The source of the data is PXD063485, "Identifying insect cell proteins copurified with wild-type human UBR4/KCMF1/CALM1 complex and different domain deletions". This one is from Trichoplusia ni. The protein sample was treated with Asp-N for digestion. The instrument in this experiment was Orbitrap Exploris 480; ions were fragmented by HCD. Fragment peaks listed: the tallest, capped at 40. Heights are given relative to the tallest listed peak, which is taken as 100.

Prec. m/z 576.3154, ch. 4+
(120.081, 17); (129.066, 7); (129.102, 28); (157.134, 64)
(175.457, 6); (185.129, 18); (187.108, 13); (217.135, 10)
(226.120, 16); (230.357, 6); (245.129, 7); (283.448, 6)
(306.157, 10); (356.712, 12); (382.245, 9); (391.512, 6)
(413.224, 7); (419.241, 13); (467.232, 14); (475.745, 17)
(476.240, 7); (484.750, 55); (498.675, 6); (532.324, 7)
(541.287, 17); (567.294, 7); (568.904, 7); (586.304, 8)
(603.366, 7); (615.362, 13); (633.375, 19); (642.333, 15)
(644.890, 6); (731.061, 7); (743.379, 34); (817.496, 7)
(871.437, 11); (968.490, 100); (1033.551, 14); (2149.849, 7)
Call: ALPAHLLTPFSSVPQTTQTHR
Match confidence: good
Modifications: none
Elemental formula: C103H164N30O30
Mass error: +4.1 ppm
Cleavages seen: 9 of 20
Protein: Kinesin-like protein (LOC113498683, A0A7E5W254)
Protein positions: 694-714
Protein's organism: Trichoplusia ni
Observed mass: 2301.232 Da
Fragment matches: 968.490 [y8], 157.134 [a2], 484.750 [y8²⁺], 743.379 [y6], 633.375 [int(PAHLLT)], 185.129 [b2], 120.081 [imm. F], 475.745 [y8-H2O²⁺], 541.287 [y4], 226.120 [int(PQ)], 642.333 [y5], 187.108 [int(SV)], 419.241 [int(LPAH)], 871.437 [y7], 306.157 [int(PAH)], 217.135 [int(PF-CO)], 532.324 [int(PAHLL)], 567.294 [y15³⁺], 413.224 [y3], 476.240 [y8-NH3²⁺], 245.129 [int(PF)], 603.366 [b6], 817.496 [b8]